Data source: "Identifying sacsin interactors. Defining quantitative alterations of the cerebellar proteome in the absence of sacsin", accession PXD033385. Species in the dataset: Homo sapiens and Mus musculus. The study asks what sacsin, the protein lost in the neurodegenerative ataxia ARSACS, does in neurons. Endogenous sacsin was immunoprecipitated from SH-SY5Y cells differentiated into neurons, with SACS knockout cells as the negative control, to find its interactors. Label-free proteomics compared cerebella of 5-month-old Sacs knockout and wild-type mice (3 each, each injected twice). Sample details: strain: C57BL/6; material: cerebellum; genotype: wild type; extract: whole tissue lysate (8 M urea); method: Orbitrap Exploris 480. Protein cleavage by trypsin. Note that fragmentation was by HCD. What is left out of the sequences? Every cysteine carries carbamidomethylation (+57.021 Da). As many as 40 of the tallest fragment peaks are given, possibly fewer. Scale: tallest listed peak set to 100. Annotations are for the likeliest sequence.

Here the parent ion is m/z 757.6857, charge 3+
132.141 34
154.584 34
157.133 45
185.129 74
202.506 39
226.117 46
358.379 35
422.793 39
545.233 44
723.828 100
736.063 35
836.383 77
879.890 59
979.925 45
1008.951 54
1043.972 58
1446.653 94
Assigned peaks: y14++ = 723.828, y14 = 1446.653, y7 = 836.383, b2 = 185.129, y17++ = 879.890, y21++ = 1043.972, a2 = 157.133
Ranking:
  LAAGAESPQPASGNSPSEDDRSK (60%)
  other (40%)
Neutral mass: 2270.035 Da